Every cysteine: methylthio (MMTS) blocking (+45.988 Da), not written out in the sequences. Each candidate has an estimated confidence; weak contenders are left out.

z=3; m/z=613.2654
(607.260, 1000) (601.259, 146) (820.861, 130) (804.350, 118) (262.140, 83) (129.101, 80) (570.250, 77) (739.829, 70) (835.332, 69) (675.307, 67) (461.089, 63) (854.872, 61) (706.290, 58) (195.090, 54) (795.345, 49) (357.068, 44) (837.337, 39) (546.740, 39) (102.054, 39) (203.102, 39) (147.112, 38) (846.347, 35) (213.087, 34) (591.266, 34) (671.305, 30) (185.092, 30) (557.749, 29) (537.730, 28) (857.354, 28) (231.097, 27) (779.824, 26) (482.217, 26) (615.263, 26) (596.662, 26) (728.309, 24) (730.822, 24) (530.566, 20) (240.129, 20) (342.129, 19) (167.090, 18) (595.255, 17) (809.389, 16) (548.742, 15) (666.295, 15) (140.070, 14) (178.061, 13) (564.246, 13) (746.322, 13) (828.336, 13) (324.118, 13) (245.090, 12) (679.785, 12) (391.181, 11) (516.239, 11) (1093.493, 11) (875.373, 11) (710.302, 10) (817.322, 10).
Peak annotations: 147.112 [y1 +K] | 262.140 [y2 +D] | 391.181 [y3 +E] | 591.266 [y5 +EA] | 706.290 [y6 +D] | 835.332 [y7 +E] | 482.217 [y8++ +K] | 546.740 [y9++ +E] | 675.307 [y11++ +KE] | 739.829 [y12++ +E] | 804.350 [y13++ +E] | 854.872 [y14++ +T] | 570.250 [y14+++] | 231.097 [b2 +ET] | 746.322 [b6] | 875.373 [b7 +E] | 846.347 [b14++] | 129.101 [y1-H2O] | 817.322 [y7-H2O] | 537.730 [y9-H2O++] | 666.295 [y11-H2O++] | 730.822 [y12-H2O++] | 795.345 [y13-H2O++] | 213.087 [b2-H2O] | 342.129 [b3-H2O] | 728.309 [b6-H2O] | 857.354 [b7-H2O] | 557.749 [b9-H2O++] | 615.263 [b10-H2O++] | 679.785 [b11-H2O++] | 779.824 [b13-H2O++] | 837.337 [b14-H2O++] | 102.054 [a1] | 203.102 [a2] | 607.260 [prec-H2O+++]
Best candidate: ETEEKEEKEDEAEDK, 99%
Modified residues: none
Chemical formula: C73H116N18O37
Precursor mass error: -0.3 ppm
Intensity explained: 76%
Protein's organism: Heligmosomoides polygyrus
Measured neutral mass: 1836.774 Da
Residues the ladder does not order: K5-E6, E11-A12

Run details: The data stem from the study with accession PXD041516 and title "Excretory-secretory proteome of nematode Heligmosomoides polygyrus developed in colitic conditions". The sample is from Heligmosomoides polygyrus bakeri. The peptides result from digestion with trypsin. Instrument = LTQ Orbitrap Elite.